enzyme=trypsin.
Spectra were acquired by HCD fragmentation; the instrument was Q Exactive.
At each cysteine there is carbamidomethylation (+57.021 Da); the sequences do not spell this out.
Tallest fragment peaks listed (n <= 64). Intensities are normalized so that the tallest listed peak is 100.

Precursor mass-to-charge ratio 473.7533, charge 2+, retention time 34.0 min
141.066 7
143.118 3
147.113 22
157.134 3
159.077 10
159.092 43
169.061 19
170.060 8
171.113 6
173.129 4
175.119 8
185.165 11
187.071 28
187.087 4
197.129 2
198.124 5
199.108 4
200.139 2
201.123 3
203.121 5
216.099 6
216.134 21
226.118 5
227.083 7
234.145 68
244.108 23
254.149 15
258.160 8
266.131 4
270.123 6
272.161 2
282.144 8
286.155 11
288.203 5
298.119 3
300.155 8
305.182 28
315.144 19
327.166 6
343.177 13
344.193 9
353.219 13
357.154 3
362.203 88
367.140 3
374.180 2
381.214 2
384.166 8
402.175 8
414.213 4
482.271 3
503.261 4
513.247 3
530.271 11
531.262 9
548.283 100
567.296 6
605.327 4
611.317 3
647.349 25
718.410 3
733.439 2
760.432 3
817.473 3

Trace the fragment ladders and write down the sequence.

At charge 2+, a precursor m/z of 473.7533 gives a neutral mass of 945.492 Da.

The y series goes from the C-terminus, and its starting value is water plus a proton (19.018):
y1 147.113: +128.095 = K
y2 234.145: +87.032 = S
y3 305.182: +71.037 = A
y4 362.203: +57.021 = G
y5 548.283: +186.080 = W
y6 647.349: +99.066 = V
y7 760.432: +113.083 = L/I
Delta mass, final y ion to intact peptide (MH+): 186.07 = a gap that may be W, or A + D, or E + G (this step gives no order)

b ions, from the N-terminus, starting at a proton (1.007):
b ion 187.071: +186.064 = a gap that may be W, or A + D, or E + G (this step gives no order)
b ion 300.155: +113.084 = L/I

The steps fix [186.064 Da]LVWGASK, where a mass stands for residues that they leave open. L is written for L/I.

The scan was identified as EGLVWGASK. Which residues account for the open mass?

The gap of 186.064 is EG, calculated 186.064.
Whole peptide: calculated 945.492 Da, measured 945.492.

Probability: 0.99
Peak annotations: 143.118 internal GL-CO, 147.113 y1, 159.077 a2, 159.092 immonium W, 169.061 b2-H2O, 171.113 internal GL, 187.071 b2, 216.099 internal GAS, 216.134 y2-H2O, 234.145 y2, 244.108 internal WG, 258.160 internal VW-CO, 266.131 y5-NH3++, 272.161 a3, 282.144 b3-H2O, 286.155 internal VW, 300.155 b3, 305.182 y3, 315.144 internal WGA, 343.177 internal VWG, 344.193 y4-H2O, 362.203 y4, 381.214 b4-H2O, 402.175 internal WGAS, 414.213 internal VWGA, 530.271 y5-H2O, 548.283 y5, 567.296 b5-H2O, 647.349 y6, 760.432 y7